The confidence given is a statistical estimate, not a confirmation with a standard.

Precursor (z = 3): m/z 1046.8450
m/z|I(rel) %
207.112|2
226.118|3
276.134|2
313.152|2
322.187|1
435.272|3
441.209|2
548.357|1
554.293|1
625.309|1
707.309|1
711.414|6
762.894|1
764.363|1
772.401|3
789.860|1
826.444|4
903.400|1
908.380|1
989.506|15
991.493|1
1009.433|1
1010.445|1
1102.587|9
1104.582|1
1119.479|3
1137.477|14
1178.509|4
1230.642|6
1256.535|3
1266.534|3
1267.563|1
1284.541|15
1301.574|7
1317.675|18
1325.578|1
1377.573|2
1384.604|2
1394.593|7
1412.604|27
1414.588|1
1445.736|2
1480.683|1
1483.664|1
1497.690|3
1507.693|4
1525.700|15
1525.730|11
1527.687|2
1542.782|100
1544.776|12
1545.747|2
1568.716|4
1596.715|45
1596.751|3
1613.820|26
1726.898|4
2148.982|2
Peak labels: 322.187 = y2 +FR, 435.272 = y3 +L, 548.357 = y4 +I, 711.414 = y5 +Y, 826.444 = y6 +D, 989.506 = y7 +Y, 1102.587 = y8 +I, 1230.642 = y9 +Q, 1317.675 = y10 +S, 1445.736 = y11 +Q, 1542.782 = y12 +P, 1613.820 = y13 +A, 1726.898 = y14 +I, 908.380 = b8, 1009.433 = b9 +T, 1137.477 = b10 +Q, 1284.541 = b11 +F, 1412.604 = b12 +Q, 1525.700 = b13 +I, 1596.715 = b14 +A, 762.894 = y12-H2O²⁺, 1119.479 = b10-H2O, 1266.534 = b11-H2O, 1394.593 = b12-H2O, 1507.693 = b13-H2O, 789.860 = b14-H2O²⁺, 1010.445 = b18-NH3²⁺, 207.112 = a2, 1384.604 = a12, 1497.690 = a13, 226.118 = int(PQ), 276.134 = int(QF), 441.209 = int(PQSQ), 554.293 = int(PQSQI)
Call: SFGTEDRDTQFQIAPQSQIYDYILFR
Posterior probability: 99%
Elemental formula: C142H208N36O45
Precursor mass error: +1.2 ppm
Share of listed intensity explained: 83%
Protein: Trailer hitch, isoform H (tral, M9PF20)
Location: 43-68
Order not shown by the fragments: S1-D8, F25-R26

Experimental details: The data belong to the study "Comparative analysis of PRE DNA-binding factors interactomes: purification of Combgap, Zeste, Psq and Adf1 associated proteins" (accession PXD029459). Origin (species): Drosophila melanogaster. Peptides were produced with trypsin as the protease. Instrument for these spectra: Orbitrap Fusion Lumos.